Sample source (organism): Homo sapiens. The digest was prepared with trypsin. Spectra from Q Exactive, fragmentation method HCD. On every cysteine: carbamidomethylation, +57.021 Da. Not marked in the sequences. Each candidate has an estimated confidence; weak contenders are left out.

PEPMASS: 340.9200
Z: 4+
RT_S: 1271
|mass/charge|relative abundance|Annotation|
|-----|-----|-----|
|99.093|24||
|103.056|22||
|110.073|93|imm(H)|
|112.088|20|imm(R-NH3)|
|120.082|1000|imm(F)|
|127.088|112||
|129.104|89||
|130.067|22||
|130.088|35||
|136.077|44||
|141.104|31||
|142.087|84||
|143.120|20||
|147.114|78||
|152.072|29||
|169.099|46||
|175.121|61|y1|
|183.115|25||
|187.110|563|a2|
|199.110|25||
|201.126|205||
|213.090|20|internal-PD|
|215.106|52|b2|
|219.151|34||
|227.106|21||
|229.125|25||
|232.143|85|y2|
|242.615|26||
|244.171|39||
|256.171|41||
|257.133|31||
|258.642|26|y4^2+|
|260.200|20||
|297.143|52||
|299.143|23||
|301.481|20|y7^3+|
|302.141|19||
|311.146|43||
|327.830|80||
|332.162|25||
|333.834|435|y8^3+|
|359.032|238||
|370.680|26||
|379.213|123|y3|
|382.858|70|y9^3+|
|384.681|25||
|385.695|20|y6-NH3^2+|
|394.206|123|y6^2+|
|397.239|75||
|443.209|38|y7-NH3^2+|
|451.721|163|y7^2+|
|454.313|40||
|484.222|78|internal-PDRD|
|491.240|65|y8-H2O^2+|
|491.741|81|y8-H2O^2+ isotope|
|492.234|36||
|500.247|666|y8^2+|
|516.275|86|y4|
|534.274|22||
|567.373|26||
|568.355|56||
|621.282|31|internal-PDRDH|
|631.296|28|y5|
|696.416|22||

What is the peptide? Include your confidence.
DVFPDRDHFGR (confident)

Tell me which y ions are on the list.
y1, y2, y3, y4, y5, y6, y7, y8 and y9.